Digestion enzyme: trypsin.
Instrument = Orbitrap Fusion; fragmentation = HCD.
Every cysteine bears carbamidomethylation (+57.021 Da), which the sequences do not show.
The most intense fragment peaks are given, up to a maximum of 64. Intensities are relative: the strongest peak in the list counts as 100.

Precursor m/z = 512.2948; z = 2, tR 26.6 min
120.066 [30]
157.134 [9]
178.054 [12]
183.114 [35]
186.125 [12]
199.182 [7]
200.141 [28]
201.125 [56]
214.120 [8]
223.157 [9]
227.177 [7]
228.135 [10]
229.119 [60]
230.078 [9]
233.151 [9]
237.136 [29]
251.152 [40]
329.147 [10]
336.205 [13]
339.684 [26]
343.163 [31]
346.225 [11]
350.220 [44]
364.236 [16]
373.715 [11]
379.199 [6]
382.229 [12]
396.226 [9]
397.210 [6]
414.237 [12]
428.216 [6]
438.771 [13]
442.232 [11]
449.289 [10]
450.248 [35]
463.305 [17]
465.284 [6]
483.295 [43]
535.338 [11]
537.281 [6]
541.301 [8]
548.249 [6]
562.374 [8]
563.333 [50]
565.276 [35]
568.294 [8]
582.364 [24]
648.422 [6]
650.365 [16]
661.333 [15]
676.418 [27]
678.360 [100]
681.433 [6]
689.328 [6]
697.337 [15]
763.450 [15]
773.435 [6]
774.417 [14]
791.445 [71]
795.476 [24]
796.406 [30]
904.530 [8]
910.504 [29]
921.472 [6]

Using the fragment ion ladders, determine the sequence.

The 2+ precursor ion, m/z 512.2948, has neutral mass 1022.575 Da.

Beginning at water plus a proton (19.018), read the y ions from the C-terminus:
y1 120.066: +101.048 = T
y2 233.151: +113.085 = L/I
y4 483.295: +250.144 = possibly H + L/I
y5 582.364: +99.069 = V
y6 681.433: +99.069 = V
y7 795.476: +114.043 = N
y8 910.504: +115.028 = D
Spacing between the final y ion and MH+: 113.08 = L/I

Beginning at a proton (1.007), read the b ions from the N-terminus:
b2 229.119: +228.112 = possibly D + L/I, or E + V, or M + P
b3 343.163: +114.044 = N
b4 442.232: +99.069 = V
b5 541.301: +99.069 = V
b6 678.360: +137.059 = H
b7 791.445: +113.085 = L/I
b8 904.530: +113.085 = L/I
What is left from the last b ion to MH+ less water: 101.04 = T

So the match is LDNVVHLLT, and its mass works out to 1022.576 Da. The steps do not tell L from I, so the letters chosen there are not shown by the ladders.

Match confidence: 99%
What each peak is:
120.066 y1
233.151 y2
483.295 y4
582.364 y5
681.433 y6
795.476 y7
910.504 y8
229.119 b2
343.163 b3
442.232 b4
541.301 b5
678.360 b6
339.684 b6++
791.445 b7
396.226 b7++
904.530 b8
465.284 y4-H2O
661.333 b6-NH3
773.435 b7-H2O
774.417 b7-NH3
201.125 a2
414.237 a4
650.365 a6
763.450 a7
186.125 internal NV-CO
199.182 internal LL-CO
214.120 internal NV
223.157 internal HL-CO
227.177 internal LL
230.078 internal DN
237.136 internal VH
251.152 internal HL
329.147 internal DNV
336.205 internal VVH
350.220 internal VHL
364.236 internal HLL
428.216 internal DNVV
449.289 internal VVHL
450.248 internal NVVH
463.305 internal VHLL